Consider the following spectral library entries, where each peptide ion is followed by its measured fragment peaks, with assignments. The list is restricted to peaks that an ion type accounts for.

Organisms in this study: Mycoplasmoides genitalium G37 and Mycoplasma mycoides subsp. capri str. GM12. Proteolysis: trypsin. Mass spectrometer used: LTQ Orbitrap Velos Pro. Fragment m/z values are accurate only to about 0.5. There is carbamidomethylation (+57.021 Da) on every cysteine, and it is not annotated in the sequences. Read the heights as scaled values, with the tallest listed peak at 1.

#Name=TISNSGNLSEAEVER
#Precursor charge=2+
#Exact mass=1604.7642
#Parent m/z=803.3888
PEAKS
* 403.37/0.14 (y3+)
* 532.47/0.13 (y4+)
* 542.39/0.06 (b6-H2O+)
* 543.43/0.13 (b6-NH3+)
* 603.44/0.24 (y5+)
* 604.53/0.06 (y5+ iso1)
* 656.50/0.11 (b7-H2O+)
* 674.48/0.07 (b7+)
* 696.61/0.86 (y13++)
* 732.53/0.22 (y6+)
* 769.63/0.08 (b8-H2O+)
* 770.58/0.13 (b8-NH3+)
* 787.58/0.16 (b8+)
* 819.55/1.00 (y7+)
* 932.71/0.24 (y8+)
* 933.74/0.08 (y8+ iso1)
* 1103.78/0.30 (y10+)
* 1104.77/0.10 (y10+ iso1)
* 1190.86/0.18 (y11+)
* 1191.90/0.11 (y11+ iso1)
* 1203.84/0.06 (b12+)
* 1302.93/0.06 (b13+)
* 1304.93/0.07 (y12+)
* 1392.00/0.23 (y13+)
* 1392.98/0.19 (y13+ iso1)
Assignment confidence: confident, 99%

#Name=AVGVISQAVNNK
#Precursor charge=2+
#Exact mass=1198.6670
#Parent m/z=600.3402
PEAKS
* 299.34/0.15 (a4+)
* 327.34/0.19 (b4+)
* 375.34/0.36 (y3+)
* 440.51/0.17 (b5+)
* 474.42/0.19 (y4+)
* 545.59/0.15 (y5+)
* 673.68/0.14 (y6+)
* 726.76/0.20 (b8+)
* 760.68/0.72 (y7+)
* 825.85/0.38 (b9+)
* 873.85/1.00 (y8+)
* 1030.02/0.38 (y10+)
Assignment confidence: confident, 99%